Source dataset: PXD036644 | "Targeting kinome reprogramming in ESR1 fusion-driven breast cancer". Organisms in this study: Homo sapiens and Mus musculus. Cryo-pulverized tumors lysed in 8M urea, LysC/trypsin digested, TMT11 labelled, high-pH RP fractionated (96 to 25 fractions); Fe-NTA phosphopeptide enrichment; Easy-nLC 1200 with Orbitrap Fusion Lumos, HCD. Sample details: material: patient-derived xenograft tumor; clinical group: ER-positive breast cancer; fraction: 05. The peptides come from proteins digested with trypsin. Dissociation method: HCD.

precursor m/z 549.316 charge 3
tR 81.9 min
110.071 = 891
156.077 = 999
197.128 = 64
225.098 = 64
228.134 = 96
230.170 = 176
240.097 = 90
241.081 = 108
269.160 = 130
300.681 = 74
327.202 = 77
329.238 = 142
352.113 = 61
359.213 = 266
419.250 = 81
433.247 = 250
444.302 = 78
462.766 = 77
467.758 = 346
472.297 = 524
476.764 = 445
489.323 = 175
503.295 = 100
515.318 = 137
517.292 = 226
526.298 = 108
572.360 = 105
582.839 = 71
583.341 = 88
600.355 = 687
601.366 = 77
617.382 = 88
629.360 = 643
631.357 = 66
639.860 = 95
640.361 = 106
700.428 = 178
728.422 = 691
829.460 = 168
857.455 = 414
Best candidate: [TMT6plex]-VWNVHSVLNVLH (confidence 0.99)
PTMs: a TMT 6/10/11-plex tag on the N-terminus
Formula: C74[13C]4H121N20[15N]O18
Monoisotopic mass: 1644.9303 Da
Bond coverage: 11 of 11
Protein's organism: Mus musculus
Measured neutral mass: 1644.926 Da
Specificity: one end was not made by the enzyme
Peak annotations: 110.071: immonium H, 156.077: y1, 225.098: HS internal, 228.134: LN internal, 230.170: tag ion, 269.160: y2, 327.202: VLN internal, 329.238: b1, 433.247: b5 2+, 467.758: b6-H2O 2+, 476.764: b6 2+, 515.318: b2, 517.292: b7-H2O 2+, 526.298: b7 2+, 582.839: b8 2+, 583.341: b8 2+ isotope, 601.366: a3, 629.360: b3, 639.860: b9 2+, 640.361: b9 2+ isotope, 728.422: b4